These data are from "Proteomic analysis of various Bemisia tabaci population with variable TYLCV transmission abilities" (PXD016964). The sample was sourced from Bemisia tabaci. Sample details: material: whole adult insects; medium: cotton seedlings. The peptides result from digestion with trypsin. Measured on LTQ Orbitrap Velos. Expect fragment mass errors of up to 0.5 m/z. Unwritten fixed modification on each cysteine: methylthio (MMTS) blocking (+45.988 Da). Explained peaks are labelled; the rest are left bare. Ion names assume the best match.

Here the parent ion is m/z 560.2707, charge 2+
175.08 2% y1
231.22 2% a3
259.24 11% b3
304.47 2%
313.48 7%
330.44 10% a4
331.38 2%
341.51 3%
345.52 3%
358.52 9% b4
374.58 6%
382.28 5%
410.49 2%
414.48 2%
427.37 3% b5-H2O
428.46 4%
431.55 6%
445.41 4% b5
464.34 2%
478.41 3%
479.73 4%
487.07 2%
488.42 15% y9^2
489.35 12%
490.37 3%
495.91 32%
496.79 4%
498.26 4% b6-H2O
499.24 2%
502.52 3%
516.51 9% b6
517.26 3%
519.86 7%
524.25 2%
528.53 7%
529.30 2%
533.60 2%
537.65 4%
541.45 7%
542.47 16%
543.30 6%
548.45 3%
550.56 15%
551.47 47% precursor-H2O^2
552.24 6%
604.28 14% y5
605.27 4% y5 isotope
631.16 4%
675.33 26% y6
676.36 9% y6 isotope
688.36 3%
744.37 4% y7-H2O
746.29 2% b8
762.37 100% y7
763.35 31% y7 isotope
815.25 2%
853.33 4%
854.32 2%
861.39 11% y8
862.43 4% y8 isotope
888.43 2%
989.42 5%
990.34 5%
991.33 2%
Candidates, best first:
#1 SGNVSADDAKR, probability 99%
PTMs: none
Molecular formula: C43H74N16O19
Protein: Uncharacterized protein (BEMITA_LOCUS8091, A0A9P0AEW0)
Location: 351-361
Precursor neutral mass: 1118.527 Da